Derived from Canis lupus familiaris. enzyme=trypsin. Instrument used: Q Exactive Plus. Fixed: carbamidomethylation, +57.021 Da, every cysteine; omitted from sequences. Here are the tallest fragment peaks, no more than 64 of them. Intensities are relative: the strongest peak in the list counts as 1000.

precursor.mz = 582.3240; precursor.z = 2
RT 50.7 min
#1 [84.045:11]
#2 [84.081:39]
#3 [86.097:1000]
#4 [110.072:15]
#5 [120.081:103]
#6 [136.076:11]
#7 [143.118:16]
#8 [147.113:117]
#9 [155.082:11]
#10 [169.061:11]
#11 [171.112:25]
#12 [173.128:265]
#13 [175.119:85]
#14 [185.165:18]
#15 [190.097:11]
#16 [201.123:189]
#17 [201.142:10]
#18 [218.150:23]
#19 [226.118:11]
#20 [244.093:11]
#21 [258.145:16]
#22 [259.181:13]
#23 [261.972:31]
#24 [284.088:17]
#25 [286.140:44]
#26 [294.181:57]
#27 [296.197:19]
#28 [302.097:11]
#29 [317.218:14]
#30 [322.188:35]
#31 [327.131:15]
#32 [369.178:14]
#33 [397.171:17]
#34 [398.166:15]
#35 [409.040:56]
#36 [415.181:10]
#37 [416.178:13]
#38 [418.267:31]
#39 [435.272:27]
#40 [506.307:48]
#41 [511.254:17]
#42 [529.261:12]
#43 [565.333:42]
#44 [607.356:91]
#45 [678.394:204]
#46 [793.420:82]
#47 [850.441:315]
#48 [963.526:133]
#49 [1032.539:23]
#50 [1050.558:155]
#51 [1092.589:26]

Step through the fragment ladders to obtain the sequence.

For precursor m/z 582.3240 and charge 2+: neutral mass 1162.633 Da.

y ions: C-terminus first, starting mass water plus a proton (19.018):
y1 175.119: +156.101 = R
y2 322.188: +147.069 = F
y3 435.272: +113.084 = L/I
y4 506.307: +71.035 = A
y5 607.356: +101.049 = T
y6 678.394: +71.038 = A
y7 793.420: +115.026 = D
y8 850.441: +57.021 = G
y9 963.526: +113.085 = L/I
y10 1050.558: +87.032 = S
From the last y ion to the whole peptide (MH+): 113.08 = L/I

Peptide matched to the spectrum: ISLGDATAIFR, computed mass 1162.635 Da. Caveat: nothing in these steps tells L from I.

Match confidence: 99%
What each peak is:
m/z 86.097: imm(L/I)
m/z 120.081: imm(F)
m/z 143.118: internal-LG-CO
m/z 171.112: internal-LG
m/z 173.128: a2
m/z 175.119: y1
m/z 201.123: b2
m/z 244.093: internal-GDA
m/z 258.145: internal-SLG
m/z 286.140: internal-LGD
m/z 296.197: b3-H2O
m/z 322.188: y2
m/z 435.272: y3
m/z 506.307: y4
m/z 607.356: y5
m/z 678.394: y6
m/z 793.420: y7
m/z 850.441: y8
m/z 963.526: y9
m/z 1032.539: y10-H2O
m/z 1050.558: y10